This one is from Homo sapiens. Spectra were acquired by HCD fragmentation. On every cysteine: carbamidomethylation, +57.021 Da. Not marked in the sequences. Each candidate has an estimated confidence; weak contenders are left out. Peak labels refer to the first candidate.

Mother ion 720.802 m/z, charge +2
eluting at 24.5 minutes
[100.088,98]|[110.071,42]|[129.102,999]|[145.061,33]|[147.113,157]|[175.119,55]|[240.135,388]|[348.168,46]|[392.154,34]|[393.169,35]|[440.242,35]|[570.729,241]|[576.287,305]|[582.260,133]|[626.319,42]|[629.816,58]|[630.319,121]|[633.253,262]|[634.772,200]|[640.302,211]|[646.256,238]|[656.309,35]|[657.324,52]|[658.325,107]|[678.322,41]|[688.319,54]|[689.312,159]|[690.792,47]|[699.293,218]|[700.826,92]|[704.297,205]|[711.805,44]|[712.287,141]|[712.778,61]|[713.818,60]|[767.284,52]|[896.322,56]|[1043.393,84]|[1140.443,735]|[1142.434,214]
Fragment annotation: 147.113 y1 +K; 767.284 y6; 896.322 y7 +E; 1043.393 y8 +F; 1140.443 y9 +P; 570.729 y9++; 634.772 y10++ +K; 129.102 y1-H2O; 656.309 b5-H2O; 145.061 a1; 712.287 prec-NH3++
Suggested sequence: [Carbamyl]-EKPFECNECGK [high, 99%]
Modifications: carbamylation on the N-terminus | Chemical formula: C58H89N17O22S2 | Neutral mass: 1439.589 Da | Stretches of unproven order: C6-G10